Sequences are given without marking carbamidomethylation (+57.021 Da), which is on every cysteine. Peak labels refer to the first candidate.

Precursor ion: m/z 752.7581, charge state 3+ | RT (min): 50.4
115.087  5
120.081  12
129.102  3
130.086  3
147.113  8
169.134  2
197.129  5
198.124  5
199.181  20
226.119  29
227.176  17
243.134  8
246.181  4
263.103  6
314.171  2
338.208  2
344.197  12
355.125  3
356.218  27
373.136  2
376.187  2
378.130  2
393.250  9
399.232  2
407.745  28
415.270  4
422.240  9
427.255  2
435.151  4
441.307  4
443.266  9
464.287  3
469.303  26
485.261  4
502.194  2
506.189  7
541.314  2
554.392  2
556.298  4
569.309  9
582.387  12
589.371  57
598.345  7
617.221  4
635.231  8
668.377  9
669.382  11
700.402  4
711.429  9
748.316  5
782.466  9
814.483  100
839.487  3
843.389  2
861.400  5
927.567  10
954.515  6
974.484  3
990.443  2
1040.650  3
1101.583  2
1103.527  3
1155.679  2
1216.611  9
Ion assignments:
y1 147.113
y2 246.181
y3 393.250
y3^2 197.129
y5 589.371
y7 814.483
y7^2 407.745
y8 927.567
y8^2 464.287
y9 1040.650
y10 1155.679
b2 227.176
b3 356.218
b4 469.303
b5 582.387
b6 711.429
b7 782.466
b8 839.487
b9 954.515
b10 1101.583
b11 1216.611
y1-H2O 129.102
y1-NH3 130.086
y6-NH3 700.402
y7-NH3^2 399.232
b3-H2O 338.208
a2 199.181
a4 441.307
a5 554.392
PQ-CO internal 198.124
PQ internal 226.119
IE internal 243.134
DF internal 263.103
IEA internal 314.171
PVF internal 344.197
EAGD internal 373.136
FDL internal 376.187
DFD internal 378.130
PQPV internal 422.240
LIEA internal 427.255
GDFD internal 435.151
PVFV internal 443.266
ELIE internal 485.261
PQPVF internal 569.309
PQPVFV internal 668.377
immonium F 120.081
Top hit: IIELIEAGDFDLLPQPVFVK
Probability correct: 99%
Modified residues: none
Formula: C108H170N22O30
Share of listed intensity explained: 87%
Measured neutral mass: 2255.252 Da

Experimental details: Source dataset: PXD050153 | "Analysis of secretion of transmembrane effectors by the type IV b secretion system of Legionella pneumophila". organism=Legionella pneumophila. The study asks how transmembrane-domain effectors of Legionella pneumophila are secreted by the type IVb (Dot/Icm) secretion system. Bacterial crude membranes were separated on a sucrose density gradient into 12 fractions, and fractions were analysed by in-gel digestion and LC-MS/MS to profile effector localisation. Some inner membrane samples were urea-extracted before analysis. Proteins were subjected to digestion with trypsin. Spectra from Q Exactive, fragmentation method HCD.